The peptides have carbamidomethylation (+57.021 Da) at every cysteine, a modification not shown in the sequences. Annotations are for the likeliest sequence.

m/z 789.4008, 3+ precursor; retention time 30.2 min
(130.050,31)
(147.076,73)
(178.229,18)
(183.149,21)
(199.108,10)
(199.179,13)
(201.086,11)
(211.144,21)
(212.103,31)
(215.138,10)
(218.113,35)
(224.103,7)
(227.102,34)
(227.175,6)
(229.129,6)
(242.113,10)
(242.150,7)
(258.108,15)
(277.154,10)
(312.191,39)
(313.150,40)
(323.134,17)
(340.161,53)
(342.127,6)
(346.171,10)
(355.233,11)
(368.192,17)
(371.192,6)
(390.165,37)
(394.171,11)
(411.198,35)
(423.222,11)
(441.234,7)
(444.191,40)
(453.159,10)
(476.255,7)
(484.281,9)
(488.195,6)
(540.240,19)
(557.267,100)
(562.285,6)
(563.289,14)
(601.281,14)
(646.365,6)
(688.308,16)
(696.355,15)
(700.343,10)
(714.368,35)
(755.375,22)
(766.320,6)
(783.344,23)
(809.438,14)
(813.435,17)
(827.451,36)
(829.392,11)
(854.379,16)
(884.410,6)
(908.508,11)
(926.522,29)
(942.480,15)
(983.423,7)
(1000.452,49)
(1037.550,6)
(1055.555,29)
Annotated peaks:
- 147.08: y1
- 218.11: y2
- 346.17: y3
- 557.27: y5
- 688.31: y6
- 1000.45: y10
- 227.18: b2
- 355.23: b3
- 484.28: b4
- 714.37: b6
- 827.45: b7
- 926.52: b8
- 1055.56: b9
- 130.05: y1-NH3
- 201.09: y2-NH3
- 540.24: y5-NH3
- 983.42: y10-NH3
- 696.36: b6-H2O
- 809.44: b7-H2O
- 908.51: b8-H2O
- 1037.55: b9-H2O
- 199.18: a2
- 183.15: int. PL-CO
- 199.11: int. TP
- 211.14: int. PL
- 212.10: int. PN
- 215.14: int. LT
- 224.10: int. PSG-H2O
- 227.10: int. EP
- 242.11: int. PSG
- 242.15: int. LQ
- 258.11: int. QE
- 312.19: int. PLT
- 313.15: int. PSGA
- 340.16: int. PNQ
- 371.19: int. LQE
- 411.20: int. PNQA
- 441.23: int. EPLT
- 444.19: int. PSGAM
- 488.20: int. QETE
Hits:
1. LLQETELVEPLTPSGAMPNQAQ (prob. 99%)
Calculated monoisotopic mass: 2365.1835 Da
Precursor error: -1.2 ppm
Bonds covered: 13 of 21
Protein: Receptor tyrosine-protein kinase erbB-2 (ERBB2, P04626)
Protein positions: 690-711
Species: Homo sapiens
Specificity: one end was not made by the enzyme

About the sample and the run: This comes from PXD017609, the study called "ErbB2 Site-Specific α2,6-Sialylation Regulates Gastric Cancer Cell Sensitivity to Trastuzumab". Species of origin: Homo sapiens. ErbB2 immunoprecipitation, SDS-PAGE, ~185 kDa band excised, reduced, alkylated, in-gel trypsin digestion; nanoLC C18 on Orbitrap Fusion Lumos, top-10 DDA with HexNAc oxonium ion (m/z 204.087) triggered stepped HCD and CID. Sample details: material: ErbB2 immunoprecipitate, gel band. Proteins were subjected to digestion with trypsin. Fragmentation by HCD.